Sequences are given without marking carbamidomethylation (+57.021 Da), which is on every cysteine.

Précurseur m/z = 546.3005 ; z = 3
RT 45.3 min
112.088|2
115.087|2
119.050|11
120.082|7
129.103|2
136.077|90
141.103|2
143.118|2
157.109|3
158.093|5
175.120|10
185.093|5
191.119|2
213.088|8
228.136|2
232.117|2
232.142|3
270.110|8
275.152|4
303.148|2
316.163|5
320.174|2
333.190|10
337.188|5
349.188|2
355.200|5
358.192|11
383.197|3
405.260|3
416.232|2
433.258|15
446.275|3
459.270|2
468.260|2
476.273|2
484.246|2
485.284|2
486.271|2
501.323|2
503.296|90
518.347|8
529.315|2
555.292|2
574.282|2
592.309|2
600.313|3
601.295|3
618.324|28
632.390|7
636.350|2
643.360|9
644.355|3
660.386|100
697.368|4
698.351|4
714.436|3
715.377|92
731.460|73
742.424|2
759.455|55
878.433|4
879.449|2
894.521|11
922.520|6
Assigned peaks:
ion	m/z
Imm-R-NH3	112.088
Imm-Y	136.077
y1-H2O	157.109
y1-NH3	158.093
y1	175.120
PD-CO internal	185.093
PD internal	213.088
LN internal	228.136
y2	232.142
PDG internal	270.110
b2-NH3	303.148
y3-NH3	316.163
b2	320.174
y3	333.190
y7-H2O++	349.188
y7++	358.192
PDGL internal	383.197
a3	405.260
b3-NH3	416.232
b3	433.258
y4	446.275
PDGLT internal	484.246
y5-H2O	485.284
y5-NH3	486.271
y5	503.296
b4-NH3	529.315
y6-H2O	600.313
y6-NH3	601.295
y6	618.324
a5	632.390
b5-NH3	643.360
b5	660.386
y7-H2O	697.368
y7-NH3	698.351
y7	715.377
a6	731.460
b6-NH3	742.424
b6	759.455
a7	894.521
b7	922.520
Suggested sequence: RYLLNVYPDGLTGR [0.99]
Modifications: none; Molecular formula: C74H117N21O21; Error: +3.9 ppm; Matched intensity: 90%; Backbone bonds with an ion: 11 of 13; Taxon: Homo sapiens; Measured neutral mass: 1635.880 Da

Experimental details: Origin (species): Homo sapiens. The spectra were recorded with HCD fragmentation.